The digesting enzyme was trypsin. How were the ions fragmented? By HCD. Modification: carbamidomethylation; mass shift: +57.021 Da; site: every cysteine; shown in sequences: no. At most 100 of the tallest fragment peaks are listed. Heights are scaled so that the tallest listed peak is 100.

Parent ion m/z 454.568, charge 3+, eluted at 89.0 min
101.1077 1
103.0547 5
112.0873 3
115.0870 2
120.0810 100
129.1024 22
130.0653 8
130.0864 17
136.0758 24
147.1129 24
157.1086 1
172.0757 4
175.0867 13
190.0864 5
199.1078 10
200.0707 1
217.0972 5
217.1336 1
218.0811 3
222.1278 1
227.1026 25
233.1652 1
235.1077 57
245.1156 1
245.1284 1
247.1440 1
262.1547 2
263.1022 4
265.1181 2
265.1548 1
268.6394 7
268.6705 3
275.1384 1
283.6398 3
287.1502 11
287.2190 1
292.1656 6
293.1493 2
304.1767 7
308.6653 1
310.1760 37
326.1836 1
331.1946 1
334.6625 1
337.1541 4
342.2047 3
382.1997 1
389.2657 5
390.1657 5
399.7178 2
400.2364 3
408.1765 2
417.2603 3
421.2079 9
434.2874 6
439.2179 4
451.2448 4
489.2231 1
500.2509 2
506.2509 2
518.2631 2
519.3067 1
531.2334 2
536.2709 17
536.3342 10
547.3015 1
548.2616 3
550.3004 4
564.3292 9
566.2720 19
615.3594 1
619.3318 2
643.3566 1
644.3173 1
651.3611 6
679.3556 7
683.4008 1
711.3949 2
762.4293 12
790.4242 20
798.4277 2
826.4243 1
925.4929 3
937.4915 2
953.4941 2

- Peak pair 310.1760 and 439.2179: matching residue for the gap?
  The step is 129.0419; glutamate (E) has residue mass 129.0426 and matches it.

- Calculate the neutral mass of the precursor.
  Evaluating 3 × (m/z − 1.00728) gives 1360.682 Da.

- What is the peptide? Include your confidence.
  DFFRLFPEYK, probability 0.99

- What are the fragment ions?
  y1 147.1129, y2 310.1760, y3 439.2179, y4 536.2709, y4^2 268.6394, y8^2 550.3004, b2 263.1022, b4 566.2720, b4^2 283.6398, b5 679.3556, b6 826.4243, y1-H2O 129.1024, y1-NH3 130.0864, y2-H2O 292.1656, y2-NH3 293.1493, y3-H2O 421.2079, y4-H2O 518.2631, b4-H2O 548.2616, a2 235.1077, a5 651.3611, a6 798.4277, int. PE-CO 199.1078, int. FP-CO 217.1336, int. PE 227.1026, int. FP 245.1284, int. FR 304.1767, int. PEY 390.1657, int. FRL 417.2603, int. FFR 451.2448, int. FFRL 564.3292, imm. K 101.1077, imm. R-NH3 112.0873, imm. F 120.0810, imm. Y 136.0758